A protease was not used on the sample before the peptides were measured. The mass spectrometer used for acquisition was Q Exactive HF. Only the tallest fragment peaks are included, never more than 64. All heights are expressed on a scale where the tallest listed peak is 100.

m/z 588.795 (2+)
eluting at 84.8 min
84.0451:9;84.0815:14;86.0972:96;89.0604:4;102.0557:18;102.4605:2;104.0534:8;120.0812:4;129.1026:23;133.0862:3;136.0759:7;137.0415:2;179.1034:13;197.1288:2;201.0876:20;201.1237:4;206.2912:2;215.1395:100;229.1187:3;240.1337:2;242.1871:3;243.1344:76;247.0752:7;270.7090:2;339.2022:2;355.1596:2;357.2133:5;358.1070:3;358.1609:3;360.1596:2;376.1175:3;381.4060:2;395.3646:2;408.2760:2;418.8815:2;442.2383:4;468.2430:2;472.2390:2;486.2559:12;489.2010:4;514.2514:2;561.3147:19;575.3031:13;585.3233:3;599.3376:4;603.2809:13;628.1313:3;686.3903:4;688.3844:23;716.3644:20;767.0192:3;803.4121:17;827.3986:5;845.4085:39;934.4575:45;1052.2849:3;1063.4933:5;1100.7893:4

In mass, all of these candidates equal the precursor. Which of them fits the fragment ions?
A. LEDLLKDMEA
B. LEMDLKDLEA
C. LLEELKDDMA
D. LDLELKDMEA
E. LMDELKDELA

Answer: B, LEMDLKDLEA.

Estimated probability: 99%
Peak labels: 84.05 (imm(E-H2O)) | 84.08 (imm(K-NH3)) | 86.10 (imm(L/I)) | 102.06 (imm(E)) | 104.05 (imm(M)) | 201.09 (y2-H2O) | 201.12 (internal DL-CO) | 215.14 (a2) | 229.12 (internal DL) | 242.19 (internal LK) | 243.13 (b2) | 247.08 (internal MD) | 357.21 (internal DLK) | 358.11 (internal EMD-H2O) | 358.16 (internal DLE) | 360.16 (internal MDL) | 376.12 (internal EMD) | 472.24 (internal DLKD) | 486.26 (internal KDLE) | 489.20 (b4) | 575.30 (y5) | 688.38 (y6) | 803.41 (y7) | 827.40 (b7-H2O) | 845.41 (b7) | 934.46 (y8) | 1063.49 (y9)